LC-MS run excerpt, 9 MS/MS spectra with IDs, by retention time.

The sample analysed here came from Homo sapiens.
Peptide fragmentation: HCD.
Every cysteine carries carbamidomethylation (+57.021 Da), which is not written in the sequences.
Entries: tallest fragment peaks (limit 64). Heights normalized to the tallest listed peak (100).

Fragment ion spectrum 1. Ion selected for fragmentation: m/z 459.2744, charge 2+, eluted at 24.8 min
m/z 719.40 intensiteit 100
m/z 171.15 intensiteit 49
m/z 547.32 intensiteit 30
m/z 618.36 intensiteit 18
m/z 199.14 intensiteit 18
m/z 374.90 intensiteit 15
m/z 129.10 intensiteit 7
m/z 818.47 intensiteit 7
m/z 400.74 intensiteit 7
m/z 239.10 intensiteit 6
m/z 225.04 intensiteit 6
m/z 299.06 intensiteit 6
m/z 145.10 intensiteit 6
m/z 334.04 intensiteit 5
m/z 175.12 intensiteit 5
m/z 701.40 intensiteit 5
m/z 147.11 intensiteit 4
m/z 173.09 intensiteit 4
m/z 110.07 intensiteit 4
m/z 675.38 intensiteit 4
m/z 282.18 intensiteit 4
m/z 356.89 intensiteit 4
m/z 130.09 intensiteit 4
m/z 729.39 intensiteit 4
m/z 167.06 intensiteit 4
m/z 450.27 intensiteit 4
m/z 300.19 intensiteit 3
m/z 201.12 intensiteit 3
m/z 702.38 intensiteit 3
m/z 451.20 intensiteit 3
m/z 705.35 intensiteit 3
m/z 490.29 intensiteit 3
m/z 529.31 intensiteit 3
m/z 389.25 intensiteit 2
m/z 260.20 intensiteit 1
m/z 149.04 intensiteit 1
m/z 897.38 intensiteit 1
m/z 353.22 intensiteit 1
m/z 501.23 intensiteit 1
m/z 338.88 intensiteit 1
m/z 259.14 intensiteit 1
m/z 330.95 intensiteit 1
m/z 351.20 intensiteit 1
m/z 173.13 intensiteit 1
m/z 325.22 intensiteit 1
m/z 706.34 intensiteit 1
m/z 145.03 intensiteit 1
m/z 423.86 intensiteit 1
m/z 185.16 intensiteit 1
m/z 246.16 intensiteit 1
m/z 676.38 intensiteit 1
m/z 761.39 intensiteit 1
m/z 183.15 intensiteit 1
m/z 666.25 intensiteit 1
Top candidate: VVTAGTITR (confidence 99%)
Identified fragments: 145.10 [internal TA-CO]; 171.15 [a_2]; 173.09 [internal TA]; 173.13 [internal VT-CO]; 175.12 [y_1]; 199.14 [b_2]; 201.12 [internal VT]; 259.14 [y_2-NH3]; 282.18 [b_3-H2O]; 300.19 [b_3]; 351.20 [y_7-H2O(2+)]; 353.22 [b_4-H2O]; 389.25 [y_3]; 400.74 [y_8-H2O(2+)]; 450.27 [precursor-H2O(2+)]; 490.29 [y_4]; 529.31 [y_5-H2O]; 547.32 [y_5]; 618.36 [y_6]; 701.40 [y_7-H2O]; 702.38 [y_7-NH3]; 719.40 [y_7]; 818.47 [y_8]

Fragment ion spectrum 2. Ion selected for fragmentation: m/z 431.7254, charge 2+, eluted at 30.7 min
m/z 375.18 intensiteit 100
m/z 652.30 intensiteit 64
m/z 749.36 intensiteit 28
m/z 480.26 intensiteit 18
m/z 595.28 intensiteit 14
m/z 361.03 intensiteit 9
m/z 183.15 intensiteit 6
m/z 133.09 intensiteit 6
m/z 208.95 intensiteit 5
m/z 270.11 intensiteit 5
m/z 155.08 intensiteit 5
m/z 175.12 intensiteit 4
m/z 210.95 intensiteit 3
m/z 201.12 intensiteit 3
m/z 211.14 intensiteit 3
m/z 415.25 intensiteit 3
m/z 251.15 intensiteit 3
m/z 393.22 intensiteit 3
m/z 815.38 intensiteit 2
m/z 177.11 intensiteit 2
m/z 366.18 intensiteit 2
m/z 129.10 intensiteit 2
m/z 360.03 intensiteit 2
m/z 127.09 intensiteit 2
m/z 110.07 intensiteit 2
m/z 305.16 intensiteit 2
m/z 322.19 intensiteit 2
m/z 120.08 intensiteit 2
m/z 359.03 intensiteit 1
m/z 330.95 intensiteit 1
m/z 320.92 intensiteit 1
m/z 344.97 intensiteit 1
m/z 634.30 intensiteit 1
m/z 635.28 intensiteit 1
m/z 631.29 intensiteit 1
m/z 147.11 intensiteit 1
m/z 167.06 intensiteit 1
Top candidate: LPGDSAFR (confidence 99%)
Identified fragments: 120.08 [immonium F]; 127.09 [internal PG-CO]; 155.08 [internal PG]; 175.12 [y_1]; 183.15 [a_2]; 211.14 [b_2]; 270.11 [internal PGD]; 305.16 [y_2-NH3]; 322.19 [y_2]; 366.18 [y_7-H2O(2+)]; 375.18 [y_7(2+)]; 393.22 [y_3]; 480.26 [y_4]; 595.28 [y_5]; 634.30 [y_6-H2O]; 635.28 [y_6-NH3]; 652.30 [y_6]; 749.36 [y_7]

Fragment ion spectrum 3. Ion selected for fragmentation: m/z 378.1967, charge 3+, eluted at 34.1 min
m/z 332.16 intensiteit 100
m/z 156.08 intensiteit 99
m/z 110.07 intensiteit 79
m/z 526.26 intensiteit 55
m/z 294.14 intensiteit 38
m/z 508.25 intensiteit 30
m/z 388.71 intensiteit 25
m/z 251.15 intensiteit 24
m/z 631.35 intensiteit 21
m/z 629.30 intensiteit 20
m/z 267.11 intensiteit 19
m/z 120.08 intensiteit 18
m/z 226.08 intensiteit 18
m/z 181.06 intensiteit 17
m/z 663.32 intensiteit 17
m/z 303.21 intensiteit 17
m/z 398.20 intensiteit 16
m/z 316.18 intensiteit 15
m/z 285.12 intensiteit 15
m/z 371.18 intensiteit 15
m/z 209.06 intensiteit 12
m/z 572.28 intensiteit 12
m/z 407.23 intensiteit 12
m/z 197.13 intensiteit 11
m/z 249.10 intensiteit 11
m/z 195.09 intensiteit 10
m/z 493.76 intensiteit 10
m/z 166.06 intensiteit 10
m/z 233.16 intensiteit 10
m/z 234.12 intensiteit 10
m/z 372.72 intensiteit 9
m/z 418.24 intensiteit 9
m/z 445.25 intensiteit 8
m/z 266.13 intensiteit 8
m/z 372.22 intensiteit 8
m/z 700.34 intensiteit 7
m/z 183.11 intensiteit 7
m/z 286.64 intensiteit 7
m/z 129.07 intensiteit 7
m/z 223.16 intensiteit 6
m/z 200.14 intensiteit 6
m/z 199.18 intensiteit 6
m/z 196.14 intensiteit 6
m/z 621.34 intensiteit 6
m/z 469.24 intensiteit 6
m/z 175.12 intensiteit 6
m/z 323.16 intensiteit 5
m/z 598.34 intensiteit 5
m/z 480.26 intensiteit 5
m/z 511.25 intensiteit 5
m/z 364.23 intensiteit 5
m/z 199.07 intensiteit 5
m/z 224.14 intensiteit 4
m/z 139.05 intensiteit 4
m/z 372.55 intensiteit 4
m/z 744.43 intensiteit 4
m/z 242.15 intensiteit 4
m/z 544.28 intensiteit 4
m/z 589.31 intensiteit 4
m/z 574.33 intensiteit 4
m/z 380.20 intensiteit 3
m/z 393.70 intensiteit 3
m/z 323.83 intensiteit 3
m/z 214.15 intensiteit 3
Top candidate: ENLLHGALEH (confidence 99%)
Identified fragments: 110.07 [immonium H]; 129.07 [internal GA]; 156.08 [y_1]; 195.09 [internal HG]; 223.16 [internal LH-CO]; 226.08 [b_2-H2O]; 242.15 [internal GAL]; 251.15 [internal LH]; 266.13 [internal HGA]; 267.11 [y_2-H2O]; 285.12 [y_2]; 323.16 [y_6-H2O(2+)]; 332.16 [y_6(2+)]; 364.23 [internal LLH]; 388.71 [y_7(2+)]; 398.20 [y_3]; 445.25 [y_8(2+)]; 469.24 [y_4]; 493.76 [y_9-NH3(2+)]; 508.25 [y_5-H2O]; 526.26 [y_5]; 589.31 [b_5-H2O]; 663.32 [y_6]

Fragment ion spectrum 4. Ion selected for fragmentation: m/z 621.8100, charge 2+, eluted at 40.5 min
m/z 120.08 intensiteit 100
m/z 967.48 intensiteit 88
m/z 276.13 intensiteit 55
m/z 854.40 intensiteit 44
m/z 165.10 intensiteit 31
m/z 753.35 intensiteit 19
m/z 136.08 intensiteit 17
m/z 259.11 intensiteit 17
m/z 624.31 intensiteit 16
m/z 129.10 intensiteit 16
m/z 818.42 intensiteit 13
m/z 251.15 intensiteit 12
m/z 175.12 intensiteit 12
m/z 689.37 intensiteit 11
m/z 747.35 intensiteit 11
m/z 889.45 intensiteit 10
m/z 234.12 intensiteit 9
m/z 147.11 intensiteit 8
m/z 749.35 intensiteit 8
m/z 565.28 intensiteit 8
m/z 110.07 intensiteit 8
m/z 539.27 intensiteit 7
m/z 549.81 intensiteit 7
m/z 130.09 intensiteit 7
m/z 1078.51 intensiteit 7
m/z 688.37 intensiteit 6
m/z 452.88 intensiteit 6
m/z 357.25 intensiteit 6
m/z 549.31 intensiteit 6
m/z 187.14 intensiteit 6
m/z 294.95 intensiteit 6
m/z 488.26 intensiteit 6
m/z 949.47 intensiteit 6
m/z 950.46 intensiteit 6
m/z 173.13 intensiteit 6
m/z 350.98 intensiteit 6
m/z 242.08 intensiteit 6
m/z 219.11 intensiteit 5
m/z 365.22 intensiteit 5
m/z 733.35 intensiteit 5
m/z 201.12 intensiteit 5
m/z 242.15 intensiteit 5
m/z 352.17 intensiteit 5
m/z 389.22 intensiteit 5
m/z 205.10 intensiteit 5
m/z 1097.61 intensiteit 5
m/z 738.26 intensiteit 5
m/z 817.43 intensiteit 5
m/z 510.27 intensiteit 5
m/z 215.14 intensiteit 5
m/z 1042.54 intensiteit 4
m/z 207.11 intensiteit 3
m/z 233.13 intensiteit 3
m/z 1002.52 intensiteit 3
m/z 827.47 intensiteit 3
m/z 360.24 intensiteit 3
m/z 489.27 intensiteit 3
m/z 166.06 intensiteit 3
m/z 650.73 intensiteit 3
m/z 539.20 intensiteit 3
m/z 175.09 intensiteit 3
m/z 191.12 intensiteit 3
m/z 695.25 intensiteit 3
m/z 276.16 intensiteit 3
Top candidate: FQLTENSFTR (confidence 99%)
Identified fragments: 120.08 [immonium F]; 175.12 [y_1]; 187.14 [internal LT-CO]; 215.14 [internal LT]; 242.15 [internal QL]; 259.11 [b_2-NH3]; 276.13 [b_2]; 276.16 [y_2]; 389.22 [b_3]; 510.27 [y_4]; 539.27 [y_9-H2O(2+)]; 624.31 [y_5]; 733.35 [b_6]; 753.35 [y_6]; 854.40 [y_7]; 949.47 [y_8-H2O]; 950.46 [y_8-NH3]; 967.48 [y_8]; 1078.51 [y_9-NH3]

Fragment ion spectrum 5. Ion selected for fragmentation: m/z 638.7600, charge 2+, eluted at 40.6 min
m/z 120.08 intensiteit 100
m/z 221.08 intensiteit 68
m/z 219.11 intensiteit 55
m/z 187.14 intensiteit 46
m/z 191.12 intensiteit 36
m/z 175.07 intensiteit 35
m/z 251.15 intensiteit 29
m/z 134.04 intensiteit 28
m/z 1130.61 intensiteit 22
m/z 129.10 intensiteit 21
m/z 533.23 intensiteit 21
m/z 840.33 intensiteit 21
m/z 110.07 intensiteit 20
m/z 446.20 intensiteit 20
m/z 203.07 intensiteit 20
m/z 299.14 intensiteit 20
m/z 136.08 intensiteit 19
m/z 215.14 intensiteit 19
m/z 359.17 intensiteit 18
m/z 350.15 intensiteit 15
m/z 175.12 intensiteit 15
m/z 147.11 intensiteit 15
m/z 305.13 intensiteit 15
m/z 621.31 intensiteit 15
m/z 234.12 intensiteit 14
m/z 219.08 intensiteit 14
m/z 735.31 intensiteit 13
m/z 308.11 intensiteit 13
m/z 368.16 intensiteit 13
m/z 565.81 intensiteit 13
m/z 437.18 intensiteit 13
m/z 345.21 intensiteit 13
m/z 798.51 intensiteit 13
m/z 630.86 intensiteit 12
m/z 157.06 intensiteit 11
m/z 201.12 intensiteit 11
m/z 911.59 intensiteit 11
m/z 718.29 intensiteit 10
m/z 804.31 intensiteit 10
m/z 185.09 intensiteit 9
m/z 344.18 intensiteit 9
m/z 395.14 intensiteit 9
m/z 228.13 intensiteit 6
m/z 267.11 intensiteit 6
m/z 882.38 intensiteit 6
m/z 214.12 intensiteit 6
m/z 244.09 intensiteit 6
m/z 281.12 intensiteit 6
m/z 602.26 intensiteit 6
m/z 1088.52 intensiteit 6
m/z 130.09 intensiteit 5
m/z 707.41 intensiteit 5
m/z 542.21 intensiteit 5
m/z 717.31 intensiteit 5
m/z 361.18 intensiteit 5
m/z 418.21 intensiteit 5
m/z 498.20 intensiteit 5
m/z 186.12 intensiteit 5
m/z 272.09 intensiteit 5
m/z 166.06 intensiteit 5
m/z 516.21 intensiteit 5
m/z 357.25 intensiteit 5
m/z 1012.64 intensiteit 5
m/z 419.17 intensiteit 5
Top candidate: FAMSPSNFSSSD (confidence 99%)
Identified fragments: 120.08 [immonium F]; 134.04 [y_1]; 157.06 [internal SS-H2O]; 175.07 [internal SS]; 185.09 [internal SP]; 191.12 [a_2]; 203.07 [y_2-H2O]; 219.08 [internal MS]; 219.11 [b_2]; 221.08 [y_2]; 281.12 [internal PSN-H2O]; 299.14 [internal PSN]; 308.11 [y_3]; 350.15 [b_3]; 395.14 [y_4]; 419.17 [b_4-H2O]; 437.18 [b_4]; 446.20 [internal PSNF]; 533.23 [internal PSNFS]; 542.21 [y_5]; 717.31 [b_7-H2O]; 718.29 [b_7-NH3]; 735.31 [b_7]; 840.33 [y_8]; 882.38 [b_8]

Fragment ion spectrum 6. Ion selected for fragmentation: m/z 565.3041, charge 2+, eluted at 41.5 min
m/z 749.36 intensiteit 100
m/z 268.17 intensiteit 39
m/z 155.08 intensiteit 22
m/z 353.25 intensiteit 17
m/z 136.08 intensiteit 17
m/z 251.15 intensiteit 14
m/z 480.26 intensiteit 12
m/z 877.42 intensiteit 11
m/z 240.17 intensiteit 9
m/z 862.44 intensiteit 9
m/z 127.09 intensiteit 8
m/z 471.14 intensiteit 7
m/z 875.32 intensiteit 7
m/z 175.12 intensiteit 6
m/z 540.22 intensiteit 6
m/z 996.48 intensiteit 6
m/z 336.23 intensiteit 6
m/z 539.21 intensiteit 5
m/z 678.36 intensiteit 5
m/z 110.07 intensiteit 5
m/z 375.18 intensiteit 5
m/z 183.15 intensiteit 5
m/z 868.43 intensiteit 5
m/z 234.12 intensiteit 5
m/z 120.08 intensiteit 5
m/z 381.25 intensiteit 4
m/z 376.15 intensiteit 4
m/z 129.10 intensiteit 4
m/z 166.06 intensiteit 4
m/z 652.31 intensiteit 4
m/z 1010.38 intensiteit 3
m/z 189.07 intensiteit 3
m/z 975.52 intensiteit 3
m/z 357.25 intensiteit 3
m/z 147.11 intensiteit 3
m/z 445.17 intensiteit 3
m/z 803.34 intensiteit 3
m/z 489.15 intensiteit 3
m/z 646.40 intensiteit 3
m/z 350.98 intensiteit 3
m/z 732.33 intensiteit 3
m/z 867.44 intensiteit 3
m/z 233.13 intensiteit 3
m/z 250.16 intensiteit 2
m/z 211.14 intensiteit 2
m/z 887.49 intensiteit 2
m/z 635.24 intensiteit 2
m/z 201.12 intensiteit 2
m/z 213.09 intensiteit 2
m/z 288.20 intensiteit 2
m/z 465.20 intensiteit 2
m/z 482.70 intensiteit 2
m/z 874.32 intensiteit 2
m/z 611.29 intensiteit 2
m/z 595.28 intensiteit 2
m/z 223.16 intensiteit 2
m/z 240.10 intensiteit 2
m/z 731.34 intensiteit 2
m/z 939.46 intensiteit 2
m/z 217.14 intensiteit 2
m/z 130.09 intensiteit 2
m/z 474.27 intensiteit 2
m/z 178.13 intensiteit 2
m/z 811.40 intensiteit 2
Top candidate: GPLLPGDSAFR (confidence 99%)
Identified fragments: 120.08 [immonium F]; 127.09 [a_2]; 155.08 [b_2]; 175.12 [y_1]; 183.15 [internal PL-CO]; 211.14 [internal PL]; 240.17 [a_3]; 250.16 [b_3-H2O]; 268.17 [b_3]; 353.25 [a_4]; 375.18 [y_7(2+)]; 381.25 [b_4]; 480.26 [y_4]; 595.28 [y_5]; 652.31 [y_6]; 731.34 [y_7-H2O]; 732.33 [y_7-NH3]; 749.36 [y_7]; 862.44 [y_8]; 975.52 [y_9]

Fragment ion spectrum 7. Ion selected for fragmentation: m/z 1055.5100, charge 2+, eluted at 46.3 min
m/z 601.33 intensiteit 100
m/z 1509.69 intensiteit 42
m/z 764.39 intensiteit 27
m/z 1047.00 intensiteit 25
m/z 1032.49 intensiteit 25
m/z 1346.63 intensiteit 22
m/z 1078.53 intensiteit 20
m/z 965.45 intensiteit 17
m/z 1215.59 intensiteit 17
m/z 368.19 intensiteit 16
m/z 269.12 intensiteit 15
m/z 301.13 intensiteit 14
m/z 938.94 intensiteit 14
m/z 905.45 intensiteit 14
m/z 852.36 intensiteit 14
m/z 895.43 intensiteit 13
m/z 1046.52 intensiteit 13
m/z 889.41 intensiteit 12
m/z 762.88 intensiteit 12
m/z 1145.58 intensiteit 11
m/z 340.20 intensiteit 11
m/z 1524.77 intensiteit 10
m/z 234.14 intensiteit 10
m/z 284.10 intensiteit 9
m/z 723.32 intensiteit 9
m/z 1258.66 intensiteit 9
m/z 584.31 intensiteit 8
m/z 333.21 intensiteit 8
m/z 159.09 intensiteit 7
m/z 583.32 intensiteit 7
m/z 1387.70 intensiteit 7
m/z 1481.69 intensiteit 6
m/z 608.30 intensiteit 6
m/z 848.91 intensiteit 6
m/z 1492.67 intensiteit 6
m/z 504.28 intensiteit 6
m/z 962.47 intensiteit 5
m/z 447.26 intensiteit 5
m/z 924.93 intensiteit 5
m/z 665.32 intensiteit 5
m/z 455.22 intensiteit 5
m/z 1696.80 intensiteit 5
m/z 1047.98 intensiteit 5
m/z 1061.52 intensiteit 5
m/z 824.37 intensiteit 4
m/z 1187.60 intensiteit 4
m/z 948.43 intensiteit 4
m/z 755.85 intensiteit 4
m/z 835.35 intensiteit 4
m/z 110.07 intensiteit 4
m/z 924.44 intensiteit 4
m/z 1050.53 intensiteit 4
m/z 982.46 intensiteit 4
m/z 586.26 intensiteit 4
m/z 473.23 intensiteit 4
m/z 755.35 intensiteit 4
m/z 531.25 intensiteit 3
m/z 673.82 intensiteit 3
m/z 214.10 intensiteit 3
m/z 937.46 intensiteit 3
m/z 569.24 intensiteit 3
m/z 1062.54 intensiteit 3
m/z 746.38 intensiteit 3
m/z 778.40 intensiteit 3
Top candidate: WNLGDHELLHMYPGNVSK (confidence 99%)
Identified fragments: 110.07 [immonium H]; 159.09 [immonium W]; 234.14 [y_2]; 269.12 [internal PGN]; 284.10 [b_2-NH3]; 301.13 [b_2]; 333.21 [y_3]; 368.19 [internal PGNV]; 447.26 [y_4]; 455.22 [internal PGNVS]; 504.28 [y_5]; 531.25 [b_9-NH3(2+)]; 569.24 [b_5-NH3]; 583.32 [y_6-H2O]; 584.31 [y_6-NH3]; 586.26 [b_5]; 601.33 [y_6]; 608.30 [b_10(2+)]; 673.82 [b_11(2+)]; 723.32 [b_6]; 746.38 [y_7-H2O]; 755.35 [b_12(2+)]; 755.85 [b_12(2+) 13C]; 762.88 [y_13(2+)]; 764.39 [y_7]; 824.37 [a_7]; 848.91 [y_15(2+)]; 852.36 [b_7]; 889.41 [b_15(2+)]; 895.43 [y_8]; 905.45 [y_16(2+)]; 937.46 [a_8]; 938.94 [b_16(2+)]; 962.47 [y_17(2+)]; 965.45 [b_8]; 982.46 [b_17(2+)]; 1032.49 [y_9]; 1047.00 [precursor-NH3(2+)]; 1050.53 [a_9]; 1078.53 [b_9]; 1145.58 [y_10]; 1187.60 [a_10]; 1215.59 [b_10]; 1258.66 [y_11]; 1346.63 [b_11]; 1387.70 [y_12]; 1492.67 [b_12-NH3]; 1509.69 [b_12]; 1524.77 [y_13]; 1696.80 [y_15]

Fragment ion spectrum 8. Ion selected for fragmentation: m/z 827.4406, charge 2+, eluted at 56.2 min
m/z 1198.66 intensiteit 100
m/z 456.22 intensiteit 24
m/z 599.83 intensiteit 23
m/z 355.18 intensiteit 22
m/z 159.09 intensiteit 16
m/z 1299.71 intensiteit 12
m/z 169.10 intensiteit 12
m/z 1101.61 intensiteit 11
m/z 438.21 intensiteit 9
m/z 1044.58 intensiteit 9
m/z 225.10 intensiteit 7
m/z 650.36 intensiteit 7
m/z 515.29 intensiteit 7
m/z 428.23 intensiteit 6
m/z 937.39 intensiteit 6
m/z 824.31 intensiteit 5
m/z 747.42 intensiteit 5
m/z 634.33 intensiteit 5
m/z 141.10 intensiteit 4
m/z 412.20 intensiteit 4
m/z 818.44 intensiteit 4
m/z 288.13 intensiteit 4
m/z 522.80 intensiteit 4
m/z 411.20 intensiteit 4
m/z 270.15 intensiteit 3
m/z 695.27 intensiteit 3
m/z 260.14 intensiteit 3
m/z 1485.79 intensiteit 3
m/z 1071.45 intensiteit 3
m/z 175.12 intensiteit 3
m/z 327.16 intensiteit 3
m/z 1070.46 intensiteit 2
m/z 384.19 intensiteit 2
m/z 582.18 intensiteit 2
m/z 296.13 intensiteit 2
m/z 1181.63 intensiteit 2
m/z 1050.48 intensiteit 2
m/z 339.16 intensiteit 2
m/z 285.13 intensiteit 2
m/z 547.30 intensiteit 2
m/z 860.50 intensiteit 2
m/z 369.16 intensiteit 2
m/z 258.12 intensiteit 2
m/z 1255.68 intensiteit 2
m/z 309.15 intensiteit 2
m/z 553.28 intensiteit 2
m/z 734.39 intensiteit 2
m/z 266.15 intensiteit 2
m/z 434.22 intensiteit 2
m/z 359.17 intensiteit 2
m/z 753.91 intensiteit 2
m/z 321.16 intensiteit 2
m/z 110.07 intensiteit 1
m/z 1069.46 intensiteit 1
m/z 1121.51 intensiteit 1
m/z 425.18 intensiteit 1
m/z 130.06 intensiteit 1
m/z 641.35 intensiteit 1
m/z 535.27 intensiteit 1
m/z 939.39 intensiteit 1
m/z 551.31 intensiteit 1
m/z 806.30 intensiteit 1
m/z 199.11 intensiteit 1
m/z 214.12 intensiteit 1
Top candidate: PAWTPGPSLLSLQMR (confidence 99%)
Identified fragments: 141.10 [a_2]; 159.09 [immonium W]; 169.10 [b_2]; 175.12 [y_1]; 199.11 [internal TP]; 258.12 [internal AW]; 260.14 [internal WT-CO]; 288.13 [internal WT]; 339.16 [internal PGPS]; 355.18 [b_3]; 359.17 [internal AWT]; 428.23 [a_4]; 434.22 [y_3]; 438.21 [b_4-H2O]; 456.22 [b_4]; 522.80 [y_9(2+)]; 535.27 [b_5-H2O]; 547.30 [y_4]; 551.31 [y_10(2+)]; 553.28 [b_5]; 599.83 [y_11(2+)]; 634.33 [y_5]; 641.35 [y_12-H2O(2+)]; 650.36 [y_12(2+)]; 734.39 [y_13-H2O(2+)]; 747.42 [y_6]; 818.44 [precursor-H2O(2+)]; 860.50 [y_7]; 1044.58 [y_9]; 1101.61 [y_10]; 1181.63 [y_11-NH3]; 1198.66 [y_11]; 1299.71 [y_12]; 1485.79 [y_13]

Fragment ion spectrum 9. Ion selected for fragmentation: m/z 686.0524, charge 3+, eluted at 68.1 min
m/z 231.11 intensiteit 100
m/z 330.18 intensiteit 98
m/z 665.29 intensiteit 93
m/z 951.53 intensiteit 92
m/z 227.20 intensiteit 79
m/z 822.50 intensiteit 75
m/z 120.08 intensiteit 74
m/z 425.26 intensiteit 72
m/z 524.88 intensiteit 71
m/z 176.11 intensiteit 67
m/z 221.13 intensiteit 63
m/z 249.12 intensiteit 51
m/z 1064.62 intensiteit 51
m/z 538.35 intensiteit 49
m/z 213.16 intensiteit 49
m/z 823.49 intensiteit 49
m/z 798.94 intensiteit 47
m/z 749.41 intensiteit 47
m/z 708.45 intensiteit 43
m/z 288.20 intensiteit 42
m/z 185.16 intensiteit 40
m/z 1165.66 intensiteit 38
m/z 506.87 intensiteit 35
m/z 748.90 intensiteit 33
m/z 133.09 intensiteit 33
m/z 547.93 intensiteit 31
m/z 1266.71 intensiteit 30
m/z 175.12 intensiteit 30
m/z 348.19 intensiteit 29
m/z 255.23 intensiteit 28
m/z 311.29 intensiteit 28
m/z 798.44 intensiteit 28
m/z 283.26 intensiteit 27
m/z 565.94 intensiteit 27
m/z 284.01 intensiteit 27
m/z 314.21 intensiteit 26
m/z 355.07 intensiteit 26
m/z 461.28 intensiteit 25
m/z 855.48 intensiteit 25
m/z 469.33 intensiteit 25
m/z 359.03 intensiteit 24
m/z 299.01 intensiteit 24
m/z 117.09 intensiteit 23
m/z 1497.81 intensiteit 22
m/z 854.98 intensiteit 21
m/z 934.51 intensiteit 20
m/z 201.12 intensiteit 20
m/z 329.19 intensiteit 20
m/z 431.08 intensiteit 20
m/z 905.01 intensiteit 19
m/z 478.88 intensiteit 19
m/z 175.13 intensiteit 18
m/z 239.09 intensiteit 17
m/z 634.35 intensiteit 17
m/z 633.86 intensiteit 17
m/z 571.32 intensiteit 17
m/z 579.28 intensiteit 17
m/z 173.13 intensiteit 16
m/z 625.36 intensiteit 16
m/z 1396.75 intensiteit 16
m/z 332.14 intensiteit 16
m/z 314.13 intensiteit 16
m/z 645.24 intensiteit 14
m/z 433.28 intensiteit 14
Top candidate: FTVLVTETTLENGLIHLR (confidence 99%)
Identified fragments: 120.08 [immonium F]; 173.13 [internal TV-CO]; 175.12 [y_1]; 185.16 [internal VL-CO]; 201.12 [internal TV]; 213.16 [internal VL]; 221.13 [a_2]; 231.11 [b_2-H2O]; 249.12 [b_2]; 288.20 [y_2]; 314.13 [internal TET-H2O]; 314.21 [internal TVL]; 330.18 [b_3-H2O]; 332.14 [internal TET]; 348.19 [b_3]; 425.26 [y_3]; 433.28 [a_4]; 461.28 [b_4]; 538.35 [y_4]; 625.36 [y_11-NH3(2+)]; 633.86 [y_11(2+)]; 708.45 [y_6]; 748.90 [y_13(2+)]; 798.44 [y_14(2+)]; 798.94 [y_14(2+) 13C]; 822.50 [y_7]; 854.98 [y_15(2+)]; 855.48 [y_15(2+) 13C]; 934.51 [y_8-NH3]; 951.53 [y_8]; 1064.62 [y_9]; 1165.66 [y_10]; 1266.71 [y_11]